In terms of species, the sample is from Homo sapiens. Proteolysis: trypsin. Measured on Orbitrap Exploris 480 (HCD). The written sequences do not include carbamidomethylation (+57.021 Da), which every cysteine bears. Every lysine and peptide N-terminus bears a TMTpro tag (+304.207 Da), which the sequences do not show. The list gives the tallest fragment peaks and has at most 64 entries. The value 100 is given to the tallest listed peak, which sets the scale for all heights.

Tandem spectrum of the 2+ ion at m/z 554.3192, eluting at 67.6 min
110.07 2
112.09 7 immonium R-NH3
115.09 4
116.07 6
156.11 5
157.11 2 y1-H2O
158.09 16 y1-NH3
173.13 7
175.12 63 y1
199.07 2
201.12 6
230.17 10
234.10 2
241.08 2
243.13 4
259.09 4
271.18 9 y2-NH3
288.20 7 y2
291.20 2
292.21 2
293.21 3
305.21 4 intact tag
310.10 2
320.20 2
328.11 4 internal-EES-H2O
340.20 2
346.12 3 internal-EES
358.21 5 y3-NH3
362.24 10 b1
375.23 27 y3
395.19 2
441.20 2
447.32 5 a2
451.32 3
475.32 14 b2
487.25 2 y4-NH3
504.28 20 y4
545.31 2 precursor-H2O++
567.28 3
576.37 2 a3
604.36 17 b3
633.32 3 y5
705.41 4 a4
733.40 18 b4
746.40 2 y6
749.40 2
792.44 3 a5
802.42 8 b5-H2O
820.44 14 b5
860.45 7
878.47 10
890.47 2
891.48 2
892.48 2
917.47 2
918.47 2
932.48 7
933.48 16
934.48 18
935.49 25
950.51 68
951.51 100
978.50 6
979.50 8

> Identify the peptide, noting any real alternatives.
GIEESLR [confident, 99%]

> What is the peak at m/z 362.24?
The peak at m/z 362.24 is b1: the first residue (G), charge 1+.

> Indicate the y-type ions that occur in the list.
y1, y2, y3, y4, y5 and y6.